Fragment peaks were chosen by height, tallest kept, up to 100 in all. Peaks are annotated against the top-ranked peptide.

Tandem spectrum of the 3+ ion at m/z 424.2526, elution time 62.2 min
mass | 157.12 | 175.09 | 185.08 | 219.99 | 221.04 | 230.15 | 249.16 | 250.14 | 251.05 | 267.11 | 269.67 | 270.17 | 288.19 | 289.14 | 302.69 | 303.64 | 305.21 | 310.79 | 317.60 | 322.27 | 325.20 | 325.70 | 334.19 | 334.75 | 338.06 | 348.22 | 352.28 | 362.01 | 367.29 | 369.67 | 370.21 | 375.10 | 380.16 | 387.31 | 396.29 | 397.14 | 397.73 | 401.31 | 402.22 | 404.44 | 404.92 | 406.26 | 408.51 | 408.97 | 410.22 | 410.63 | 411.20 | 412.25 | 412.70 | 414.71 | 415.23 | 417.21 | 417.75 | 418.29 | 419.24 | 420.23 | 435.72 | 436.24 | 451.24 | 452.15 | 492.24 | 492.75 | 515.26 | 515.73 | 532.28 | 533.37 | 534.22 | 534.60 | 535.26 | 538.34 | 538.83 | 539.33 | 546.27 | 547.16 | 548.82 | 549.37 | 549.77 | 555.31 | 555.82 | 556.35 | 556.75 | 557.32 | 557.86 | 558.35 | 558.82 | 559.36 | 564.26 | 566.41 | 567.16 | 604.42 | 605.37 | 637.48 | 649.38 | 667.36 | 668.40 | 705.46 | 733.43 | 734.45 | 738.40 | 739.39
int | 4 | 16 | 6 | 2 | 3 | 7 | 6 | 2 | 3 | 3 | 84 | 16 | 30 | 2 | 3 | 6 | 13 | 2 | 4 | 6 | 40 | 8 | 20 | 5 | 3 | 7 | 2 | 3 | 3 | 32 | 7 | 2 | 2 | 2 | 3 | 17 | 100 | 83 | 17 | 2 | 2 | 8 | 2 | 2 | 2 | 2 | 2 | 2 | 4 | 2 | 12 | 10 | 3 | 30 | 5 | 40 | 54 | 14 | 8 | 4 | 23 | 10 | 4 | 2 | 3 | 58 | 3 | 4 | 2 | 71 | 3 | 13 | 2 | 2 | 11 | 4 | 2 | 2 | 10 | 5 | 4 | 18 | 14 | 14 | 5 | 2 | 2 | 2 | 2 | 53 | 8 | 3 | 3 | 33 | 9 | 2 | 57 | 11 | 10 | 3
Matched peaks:
y1: 175.09
y2: 288.19
y3: 401.31
y4: 538.34
y4++: 269.67
y5: 667.36
y5++: 334.19
y6: 738.40
y6++: 369.67
b1: 420.23
b2: 533.37
b3: 604.42
b4: 733.43
b5++: 435.72
b6++: 492.24
b7++: 548.82
y7-H2O++: 417.21
y3 iso1: 402.22
b2 iso1: 534.22
b3 iso1: 605.37
y5 iso1: 668.40
b4 iso1: 734.45
y6 iso1: 739.39
What it could be:
  [TMTpro]-DLAEHLIR (prob. 99%)
Elemental formula: C50[13C]7H96N14[15N]2O16; Intensity explained: 58%; Bond coverage: 7 of 7; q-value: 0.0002; Observed mass: 1269.736 Da

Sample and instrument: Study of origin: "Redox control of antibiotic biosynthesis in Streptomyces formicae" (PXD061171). Species sampled: Streptomyces formicae. The sample: material: whole-cell biomass; medium: SFM agar; time: 5 days growth. Peptides were generated by digestion with trypsin. Instrument and fragmentation method: Orbitrap Eclipse, CID. Fragment m/z values are accurate only to about 0.5.